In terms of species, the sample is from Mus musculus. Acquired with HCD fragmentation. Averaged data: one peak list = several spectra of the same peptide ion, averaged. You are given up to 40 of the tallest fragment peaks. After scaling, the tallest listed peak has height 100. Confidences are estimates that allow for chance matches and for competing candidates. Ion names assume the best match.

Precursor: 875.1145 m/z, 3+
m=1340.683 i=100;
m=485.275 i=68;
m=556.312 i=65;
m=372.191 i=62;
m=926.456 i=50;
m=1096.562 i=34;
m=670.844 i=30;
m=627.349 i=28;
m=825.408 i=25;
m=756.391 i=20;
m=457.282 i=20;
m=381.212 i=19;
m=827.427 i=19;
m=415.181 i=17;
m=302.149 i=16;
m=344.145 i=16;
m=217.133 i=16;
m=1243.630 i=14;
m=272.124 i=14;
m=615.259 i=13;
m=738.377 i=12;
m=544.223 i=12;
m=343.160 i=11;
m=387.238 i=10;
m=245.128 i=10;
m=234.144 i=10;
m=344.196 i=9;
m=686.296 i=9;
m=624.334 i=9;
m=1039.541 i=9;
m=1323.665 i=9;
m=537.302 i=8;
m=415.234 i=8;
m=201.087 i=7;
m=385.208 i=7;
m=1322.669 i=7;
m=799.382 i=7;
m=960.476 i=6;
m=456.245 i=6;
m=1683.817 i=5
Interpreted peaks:
1340.68,y13
485.28,b4
556.31,b5
372.19,b3
926.46,y9
1096.56,y11
670.84,y13²⁺
627.35,b6
825.41,y8
756.39,b7
457.28,a4
381.21,y3
827.43,b8
415.18,internal-AIDD
302.15,internal-PFG
344.15,internal-IDD
217.13,internal-PF-CO
1243.63,y12
272.12,internal-AAE
738.38,y7
343.16,internal-AAEA
245.13,internal-PF
234.14,y2
344.20,a3
624.33,y6
1039.54,y10
1323.67,y13-NH3
537.30,y5
415.23,internal-IPFG
201.09,internal-AE
385.21,internal-LAAE
1322.67,y13-H2O
1683.82,y16
ID: Q(-17.03)FLLAAEAIDDIPFGITSNSGVFSK
Assignment confidence: very high
Runners-up: n/a
Theoretical neutral mass: 2622.3217 Da | Explained intensity: 92% | Cleavages seen: 18 of 24 | Taxon: Mus musculus